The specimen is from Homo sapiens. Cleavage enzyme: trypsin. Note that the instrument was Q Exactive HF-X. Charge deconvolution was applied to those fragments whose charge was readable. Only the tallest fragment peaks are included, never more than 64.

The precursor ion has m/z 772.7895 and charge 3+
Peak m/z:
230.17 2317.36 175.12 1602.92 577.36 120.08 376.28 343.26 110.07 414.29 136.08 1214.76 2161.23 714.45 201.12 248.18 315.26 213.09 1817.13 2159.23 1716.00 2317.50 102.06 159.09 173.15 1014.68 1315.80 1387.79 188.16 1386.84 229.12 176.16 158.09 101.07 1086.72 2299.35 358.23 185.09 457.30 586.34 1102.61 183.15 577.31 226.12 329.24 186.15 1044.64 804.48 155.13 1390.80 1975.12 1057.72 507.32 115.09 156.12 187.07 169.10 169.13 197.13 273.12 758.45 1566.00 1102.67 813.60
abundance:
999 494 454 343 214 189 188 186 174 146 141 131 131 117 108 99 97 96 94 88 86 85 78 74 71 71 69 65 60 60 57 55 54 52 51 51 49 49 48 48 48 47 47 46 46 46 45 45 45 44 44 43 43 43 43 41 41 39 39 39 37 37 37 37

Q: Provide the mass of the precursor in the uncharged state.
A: From (m/z − 1.00728) × 3 we get 2315.347 Da.

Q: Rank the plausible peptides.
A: (tmt)-ILK(tmt)SNAETATDLVVLDR
Confidence: near certain, 99%

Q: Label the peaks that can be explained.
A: 175.12: y1; 714.45: y6; 1102.61: y10; 343.26: b1; 813.60: b3; 1014.68: b5; 1214.76: b7; 1315.80: b8; 1386.84: b9; 1602.92: b11; 1716.00: b12; 158.09: y1-NH3; 273.12: y2-NH3; 315.26: a1; 102.06: imm. E; 230.17: whole tag

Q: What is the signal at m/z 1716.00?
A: That peak, m/z 1716.00, is b12: the first 12 residues (ILKSNAETATDL), charge 1+.